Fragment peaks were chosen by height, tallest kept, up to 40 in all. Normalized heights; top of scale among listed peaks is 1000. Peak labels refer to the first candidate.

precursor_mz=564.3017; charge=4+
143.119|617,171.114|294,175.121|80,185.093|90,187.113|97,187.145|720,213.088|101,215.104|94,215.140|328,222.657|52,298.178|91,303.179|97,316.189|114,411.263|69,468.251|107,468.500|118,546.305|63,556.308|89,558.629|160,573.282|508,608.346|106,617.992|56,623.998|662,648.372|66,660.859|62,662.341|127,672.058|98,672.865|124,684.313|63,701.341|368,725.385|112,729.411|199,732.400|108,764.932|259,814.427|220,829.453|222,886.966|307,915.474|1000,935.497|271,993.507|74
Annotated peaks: 143.119 is a2; 171.114 is b2; 175.121 is y1; 185.093 is int. DP-28; 187.145 is int. IT-28; 213.088 is int. DP; 215.104 is int. VD; 215.140 is int. IT; 303.179 is y3; 546.305 is y5; 608.346 is y11(2+); 623.998 is y17(3+); 662.341 is y18(3+); 672.865 is y12(2+); 729.411 is y13(2+); 764.932 is y14(2+); 829.453 is y15(2+); 886.966 is y16(2+); 935.497 is y17(2+)
First choice: AVVDPDEALEIRITADKDAGR [99%]
Precursor error: +7.8 ppm; Intensity explained: 57%; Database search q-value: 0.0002; Stretches of unproven order: A1-V2, I11-D16, K17-D18, A19-G20

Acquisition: Sample conditions: material: cells; genotype: wild type; treatment: electron donor: ethanol; dose: 20 mM; medium: sulfate basal medium with cobalt and vitamin B12; time: mid-exponential phase. enzyme=trypsin. Mass spectrometer Orbitrap Exploris 480, fragmentation HCD.